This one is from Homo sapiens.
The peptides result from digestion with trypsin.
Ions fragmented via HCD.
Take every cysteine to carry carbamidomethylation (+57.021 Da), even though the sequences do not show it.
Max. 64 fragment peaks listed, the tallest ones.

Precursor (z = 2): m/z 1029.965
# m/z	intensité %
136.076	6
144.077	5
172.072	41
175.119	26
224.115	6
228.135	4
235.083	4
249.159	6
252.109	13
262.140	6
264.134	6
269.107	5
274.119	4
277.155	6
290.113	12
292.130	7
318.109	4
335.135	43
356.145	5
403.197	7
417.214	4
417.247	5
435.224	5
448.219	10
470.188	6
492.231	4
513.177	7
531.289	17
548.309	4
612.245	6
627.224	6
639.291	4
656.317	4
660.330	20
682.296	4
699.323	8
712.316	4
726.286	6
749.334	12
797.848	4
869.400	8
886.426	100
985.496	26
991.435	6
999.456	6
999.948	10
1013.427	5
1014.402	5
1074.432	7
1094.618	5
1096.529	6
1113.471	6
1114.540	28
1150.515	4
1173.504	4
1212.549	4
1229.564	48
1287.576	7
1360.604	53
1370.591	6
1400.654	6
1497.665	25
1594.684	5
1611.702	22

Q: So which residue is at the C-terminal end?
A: Arginine, written R.

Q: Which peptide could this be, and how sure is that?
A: (carb)-QYLNHMDEVPEENLER - 99%

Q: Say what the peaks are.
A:
* 175.12 = y1
* 417.25 = y3
* 531.29 = y4
* 660.33 = y5
* 886.43 = y7
* 985.50 = y8
* 1114.54 = y9
* 1229.56 = y10
* 1360.60 = y11
* 1497.67 = y12
* 749.33 = y12^2
* 1611.70 = y13
* 172.07 = b1
* 335.14 = b2
* 448.22 = b3
* 699.32 = b5
* 1074.43 = b8
* 1173.50 = b9
* 869.40 = y7-NH3
* 1096.53 = y9-H2O
* 1212.55 = y10-NH3
* 1594.68 = y13-NH3
* 797.85 = y13-NH3^2
* 318.11 = b2-NH3
* 682.30 = b5-NH3
* 144.08 = a1
* 224.12 = internal NH-CO
* 228.14 = internal LN
* 249.16 = internal YL-CO
* 252.11 = internal NH
* 269.11 = internal HM
* 277.16 = internal YL
* 356.15 = internal PEE
* 470.19 = internal PEEN
* 513.18 = internal HMDE
* 712.32 = internal PEENLE
* 136.08 = imm. Y

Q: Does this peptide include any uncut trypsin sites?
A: Zero.